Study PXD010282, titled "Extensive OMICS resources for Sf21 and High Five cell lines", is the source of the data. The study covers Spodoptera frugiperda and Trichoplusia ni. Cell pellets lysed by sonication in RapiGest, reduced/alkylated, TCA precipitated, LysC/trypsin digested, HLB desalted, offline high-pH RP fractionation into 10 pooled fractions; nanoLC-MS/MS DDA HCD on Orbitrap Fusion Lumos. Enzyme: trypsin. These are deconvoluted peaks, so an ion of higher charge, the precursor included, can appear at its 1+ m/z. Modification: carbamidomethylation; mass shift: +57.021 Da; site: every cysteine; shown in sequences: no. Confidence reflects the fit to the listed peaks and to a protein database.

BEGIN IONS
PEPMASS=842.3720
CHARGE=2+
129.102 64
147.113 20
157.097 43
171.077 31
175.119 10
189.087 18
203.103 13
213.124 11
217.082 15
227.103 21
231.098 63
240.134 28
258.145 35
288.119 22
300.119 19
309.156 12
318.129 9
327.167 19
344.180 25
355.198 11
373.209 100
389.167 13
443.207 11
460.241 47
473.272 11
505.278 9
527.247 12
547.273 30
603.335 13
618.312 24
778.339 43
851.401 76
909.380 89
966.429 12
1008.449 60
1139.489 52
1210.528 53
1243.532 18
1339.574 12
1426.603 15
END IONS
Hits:
1. GVTSEAMVMCASSPEK - high
Modifications: only the fixed ones
Theoretical neutral mass: 1682.7314 Da
Error: -1.1 ppm
Intensity explained: 76%
Bond coverage: 13 of 15
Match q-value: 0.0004
Source protein: Aminoacyl tRNA synthase complex-interacting multifunctional protein 1 (LOC118276250, A0A2H1VUF5)
Location: 203-218
Organism: Spodoptera frugiperda
Residues the ladder does not order: G1-V2, P14-E15
Labelled peaks: y1 = 147.113, y3 = 373.209, y4 = 460.241, y5 = 547.273, y6 = 618.312, y7 = 778.339, y8 = 909.380, y9 = 1008.449, y10 = 1139.489, y11 = 1210.528, y12 = 1339.574, y13 = 1426.603, b2 = 157.097, b3 = 258.145, y3-H2O = 355.198, b3-H2O = 240.134, b4-H2O = 327.167, b6-H2O = 527.247, a2 = 129.102, internal TS-H2O = 171.077, internal TS = 189.087, internal SE = 217.082, internal PE = 227.103, internal SEA = 288.119, internal TSE-H2O = 300.119, internal TSE = 318.129, internal TSEA = 389.167